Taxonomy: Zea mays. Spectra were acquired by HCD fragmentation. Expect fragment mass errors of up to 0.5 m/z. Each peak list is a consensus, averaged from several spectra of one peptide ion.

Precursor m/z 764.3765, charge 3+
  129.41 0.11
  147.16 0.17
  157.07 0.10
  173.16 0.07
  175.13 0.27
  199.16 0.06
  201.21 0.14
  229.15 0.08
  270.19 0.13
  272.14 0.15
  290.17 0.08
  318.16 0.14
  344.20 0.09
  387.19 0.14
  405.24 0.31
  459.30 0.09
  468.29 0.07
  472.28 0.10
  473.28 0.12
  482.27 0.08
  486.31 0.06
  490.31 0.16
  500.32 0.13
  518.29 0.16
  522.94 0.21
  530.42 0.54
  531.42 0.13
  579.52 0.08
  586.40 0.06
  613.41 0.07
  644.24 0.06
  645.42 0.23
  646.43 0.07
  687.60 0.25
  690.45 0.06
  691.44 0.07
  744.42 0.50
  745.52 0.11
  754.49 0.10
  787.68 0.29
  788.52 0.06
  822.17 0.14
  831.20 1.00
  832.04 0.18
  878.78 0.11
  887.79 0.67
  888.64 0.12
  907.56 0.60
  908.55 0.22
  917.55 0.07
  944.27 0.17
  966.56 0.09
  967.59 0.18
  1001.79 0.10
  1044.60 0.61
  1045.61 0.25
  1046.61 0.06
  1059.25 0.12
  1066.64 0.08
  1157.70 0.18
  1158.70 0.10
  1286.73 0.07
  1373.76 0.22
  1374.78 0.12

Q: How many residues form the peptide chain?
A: It contains 21 residues.

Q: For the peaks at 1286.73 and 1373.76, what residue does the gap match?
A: That is a gap of 87.03, so it matches serine (S) (residue mass 87.03).

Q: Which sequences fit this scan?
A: SSDDLLSSISELHYVDAGLNR
Chance of being right: 99%
Other contenders: nothing close

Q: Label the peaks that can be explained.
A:
| m/z | ion |
|---|---|
| 831.20 | y(15)^2 |
| 887.79 | y(16)^2 |
| 1044.60 | y(9) |
| 907.56 | y(8) |
| 530.42 | y(5) |
| 744.42 | y(7) |
| 405.24 | b(4) |
| 787.68 | y(14)^2 |
| 175.13 | b(2) or y(1) |
| 1045.61 | y(9) 13C |
| 687.60 | y(12)^2 |
| 645.42 | y(6) |
| 1373.76 | y(12) |
| 908.55 | y(8) 13C |
| 522.94 | y(9)^2 |
| 1157.70 | y(10) |
| 147.16 | a(2) |
| 944.27 | y(17)^2 |
| 490.31 | a(5) |
| 518.29 | b(5) |
| 272.14 | b(3)-H2O or y(2)-NH3 |
| 822.17 | y(15)-H2O^2 |
| 387.19 | b(4)-H2O |
| 531.42 | y(5) 13C |
| 500.32 | b(5)-H2O |
| 1374.78 | y(12) 13C |
| 1059.25 | y(19)^2 or b(20)^2 |
| 745.52 | y(7) 13C |
| 157.07 | b(2)-H2O or y(1)-H2O |
| 1158.70 | y(10) 13C |
| 1001.79 | y(18)^2 |
| 459.30 | y(4) |
| 290.17 | b(3) |
| 579.52 | y(10)^2 |
| 1286.73 | y(11) |
| 646.43 | y(6) 13C |
| 613.41 | b(6)-H2O |
| 690.45 | a(7) |
| 644.24 | y(11)^2 |

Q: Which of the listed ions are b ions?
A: b3, b4 and b5.

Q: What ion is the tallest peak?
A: The ion y(15)^2 gives the peak at m/z 831.20; it corresponds to the last 15 residues (SSISELHYVDAGLNR), charge 2+.

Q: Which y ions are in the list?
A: y4, y5, y6, y7, y8, y9, y10, y11, y12, y14, y15, y16, y17 and y18.